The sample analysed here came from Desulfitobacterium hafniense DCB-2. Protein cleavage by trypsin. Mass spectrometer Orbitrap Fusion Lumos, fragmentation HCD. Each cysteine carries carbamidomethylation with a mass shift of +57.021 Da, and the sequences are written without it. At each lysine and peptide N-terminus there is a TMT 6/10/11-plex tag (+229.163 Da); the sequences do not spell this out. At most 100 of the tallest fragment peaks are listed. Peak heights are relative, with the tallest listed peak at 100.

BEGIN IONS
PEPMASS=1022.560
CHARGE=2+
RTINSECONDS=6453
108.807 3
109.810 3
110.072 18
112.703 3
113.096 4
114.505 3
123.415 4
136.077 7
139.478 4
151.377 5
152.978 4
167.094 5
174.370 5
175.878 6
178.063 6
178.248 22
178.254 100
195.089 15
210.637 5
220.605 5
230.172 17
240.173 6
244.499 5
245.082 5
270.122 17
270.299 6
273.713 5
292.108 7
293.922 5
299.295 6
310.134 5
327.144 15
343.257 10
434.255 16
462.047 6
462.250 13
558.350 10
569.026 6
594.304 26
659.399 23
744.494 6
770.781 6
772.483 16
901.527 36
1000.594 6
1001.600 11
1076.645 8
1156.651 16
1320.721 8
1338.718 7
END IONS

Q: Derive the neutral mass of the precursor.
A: With 1.00728 as the proton mass, (m/z − 1.00728) × 2 = 2043.105 Da.

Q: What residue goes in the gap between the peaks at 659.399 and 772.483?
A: Here the gap is 113.084, a match for leucine or isoleucine (L/I) with its residue mass of 113.084.

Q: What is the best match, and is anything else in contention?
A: LTNTIEVSSYIPGIGHN
Confidence: 0.99

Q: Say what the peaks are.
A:
immonium H 110.07
immonium Y 136.08
cleaved tag 230.17
y2 270.12
y3 327.14
b1 343.26
PGIGH internal 462.25
b3 558.35
y6 594.30
b4 659.40
b5 772.48
b6 901.53
b7 1000.59
b9-H2O 1156.65

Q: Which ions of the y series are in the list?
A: y2, y3 and y6.

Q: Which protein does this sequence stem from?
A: Small ribosomal subunit protein uS12 (rpsL, B8G1W1), residues 71 to 87.

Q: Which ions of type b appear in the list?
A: b1, b3, b4, b5, b6 and b7.

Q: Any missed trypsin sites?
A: None were missed.